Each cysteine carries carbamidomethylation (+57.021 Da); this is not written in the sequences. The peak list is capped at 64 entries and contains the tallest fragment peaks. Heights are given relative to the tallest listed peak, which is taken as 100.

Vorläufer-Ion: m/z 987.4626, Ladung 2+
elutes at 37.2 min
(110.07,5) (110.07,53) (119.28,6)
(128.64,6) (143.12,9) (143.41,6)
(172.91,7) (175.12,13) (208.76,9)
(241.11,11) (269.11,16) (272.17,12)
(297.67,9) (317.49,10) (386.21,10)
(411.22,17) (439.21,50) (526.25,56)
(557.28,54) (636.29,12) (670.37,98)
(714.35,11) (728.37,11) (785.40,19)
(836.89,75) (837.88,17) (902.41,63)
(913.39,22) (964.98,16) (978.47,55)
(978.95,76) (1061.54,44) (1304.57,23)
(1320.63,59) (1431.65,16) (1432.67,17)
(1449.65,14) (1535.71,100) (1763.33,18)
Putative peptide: AVMHSQGSDYLDIGNNPR [near certain, 99%]
Modified residues: none
Elemental formula: C82H128N26O29S
Calculated mass: 1972.9061 Da
Mass error: +2.3 ppm
Share of listed intensity explained: 84%
From protein: Activin receptor type-1-like (ACVRL1, P37023)
Residues the ladder does not order: A1-V2, G7-D9, Y10-L11, G14-N15
Fragment matches: imm. H (110.07); a_2 (143.12); y_1 (175.12); int(MH-CO) (241.11); int(MH) (269.11); y_2 (272.17); y_3 (386.21); b_4 (439.21); b_5 (526.25); y_5 (557.28); b_6-H2O (636.29); y_6 (670.37); y_7 (785.40); y_15++ (836.89); y_16++ (902.41); b_9 (913.39); parent-H2O++ (978.47); parent-NH3++ (978.95); y_9 (1061.54); b_12 (1304.57); y_12 (1320.63); y_13-NH3 (1431.65); y_14 (1535.71)

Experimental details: Sample origin: Homo sapiens. Spectra were acquired by HCD fragmentation.